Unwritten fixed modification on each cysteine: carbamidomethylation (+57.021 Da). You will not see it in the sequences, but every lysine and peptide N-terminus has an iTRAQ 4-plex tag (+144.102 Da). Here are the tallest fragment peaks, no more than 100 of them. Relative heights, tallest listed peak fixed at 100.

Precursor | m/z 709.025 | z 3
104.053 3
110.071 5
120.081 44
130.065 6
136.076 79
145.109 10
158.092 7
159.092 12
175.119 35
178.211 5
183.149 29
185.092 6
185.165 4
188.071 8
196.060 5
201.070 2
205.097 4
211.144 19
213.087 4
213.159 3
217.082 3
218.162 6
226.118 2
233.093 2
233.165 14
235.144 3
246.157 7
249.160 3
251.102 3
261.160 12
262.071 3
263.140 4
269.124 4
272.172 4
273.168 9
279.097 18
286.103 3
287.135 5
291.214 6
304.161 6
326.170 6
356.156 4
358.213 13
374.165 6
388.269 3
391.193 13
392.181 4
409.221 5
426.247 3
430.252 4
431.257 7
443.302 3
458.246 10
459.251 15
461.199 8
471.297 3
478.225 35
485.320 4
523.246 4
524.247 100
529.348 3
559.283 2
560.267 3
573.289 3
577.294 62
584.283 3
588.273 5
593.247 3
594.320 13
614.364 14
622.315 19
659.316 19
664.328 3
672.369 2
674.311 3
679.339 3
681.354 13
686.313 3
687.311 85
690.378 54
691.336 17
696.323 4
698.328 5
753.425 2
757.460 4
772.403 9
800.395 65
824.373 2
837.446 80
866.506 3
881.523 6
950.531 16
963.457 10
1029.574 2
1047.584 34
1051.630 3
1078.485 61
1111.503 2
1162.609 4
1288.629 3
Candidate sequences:
1. TYDYLYDPLFIVSSER | confident
Modified residues: only the fixed ones
Elemental formula: C97[13C]3H145N20[15N]O30
Calculated monoisotopic mass: 2124.0537 Da
Bond coverage: 15 of 15
Organism: Mus musculus
Observed mass: 2124.053 Da
Residues whose order the peaks leave open: none
Annotated peaks:
  175.119 y1
  304.161 y2
  391.193 y3
  478.225 y4
  577.294 y5
  690.378 y6
  837.446 y7
  950.531 y8
  1047.584 y9
  1162.609 y10
  246.157 b1
  409.221 b2
  524.247 b3
  687.311 b4
  800.395 b5
  963.457 b6
  1078.485 b7
  1288.629 b9
  158.092 y1-NH3
  287.135 y2-NH3
  374.165 y3-NH3
  461.199 y4-NH3
  559.283 y5-H2O
  560.267 y5-NH3
  672.369 y6-H2O
  1029.574 y9-H2O
  218.162 a1
  659.316 a4
  772.403 a5
  183.149 internal-PL-CO
  185.092 internal-DP-CO
  185.165 internal-IV-CO
  211.144 internal-PL
  213.087 internal-DP
  213.159 internal-IV
  217.082 internal-SE
  233.165 internal-LF-CO
  251.102 internal-YD-CO
  261.160 internal-LF
  279.097 internal-YD
  326.170 internal-DPL
  358.213 internal-PLF
  392.181 internal-DYL
  471.297 internal-PLFI
  120.081 F immonium
  136.076 Y immonium
  145.109 intact tag

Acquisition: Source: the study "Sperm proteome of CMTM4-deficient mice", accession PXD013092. Sample organism: Mus musculus. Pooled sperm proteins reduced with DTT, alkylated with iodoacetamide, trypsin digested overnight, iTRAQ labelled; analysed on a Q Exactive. Sample details: material: sperm; itraq mix: Cmtm4 knockout and wild type. For digestion, trypsin was used. Acquisition was done on Q Exactive.